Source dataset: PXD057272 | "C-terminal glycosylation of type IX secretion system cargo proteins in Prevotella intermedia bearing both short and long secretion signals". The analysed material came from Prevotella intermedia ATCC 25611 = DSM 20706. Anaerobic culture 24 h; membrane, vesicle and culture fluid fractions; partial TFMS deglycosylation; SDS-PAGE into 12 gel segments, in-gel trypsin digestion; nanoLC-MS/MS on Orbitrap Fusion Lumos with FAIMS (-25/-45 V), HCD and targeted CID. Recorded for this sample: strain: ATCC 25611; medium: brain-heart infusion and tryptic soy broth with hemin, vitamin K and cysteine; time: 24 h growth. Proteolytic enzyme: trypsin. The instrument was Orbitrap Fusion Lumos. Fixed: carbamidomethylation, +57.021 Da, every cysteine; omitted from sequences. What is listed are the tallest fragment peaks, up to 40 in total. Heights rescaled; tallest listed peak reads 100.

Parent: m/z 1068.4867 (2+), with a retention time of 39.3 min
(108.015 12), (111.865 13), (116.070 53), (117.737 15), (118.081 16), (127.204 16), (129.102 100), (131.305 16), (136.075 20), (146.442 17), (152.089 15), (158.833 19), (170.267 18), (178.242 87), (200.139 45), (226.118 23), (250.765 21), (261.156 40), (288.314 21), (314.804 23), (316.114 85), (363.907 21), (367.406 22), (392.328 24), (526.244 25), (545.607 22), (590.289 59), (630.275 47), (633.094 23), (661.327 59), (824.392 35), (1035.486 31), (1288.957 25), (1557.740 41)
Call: DGETKDFFLMQYAGSNANK
Chance of being right: 60%
Observed mass: 2134.959 Da
Peaks accounted for:
(108.015 12) none, (111.865 13) none, (116.070 53) none, (117.737 15) none, (118.081 16) none, (127.204 16) none, (129.102 100) y1-18, (131.305 16) none, (136.075 20) Y immonium, (146.442 17) none, (152.089 15) none, (158.833 19) none, (170.267 18) none, (178.242 87) none, (200.139 45) none, (226.118 23) none, (250.765 21) none, (261.156 40) y2, (288.314 21) none, (314.804 23) none, (316.114 85) none, (363.907 21) none, (367.406 22) none, (392.328 24) none, (526.244 25) none, (545.607 22) none, (590.289 59) y6, (630.275 47) none, (633.094 23) none, (661.327 59) y7, (824.392 35) y8, (1035.486 31) b9-18, (1288.957 25) none, (1557.740 41) none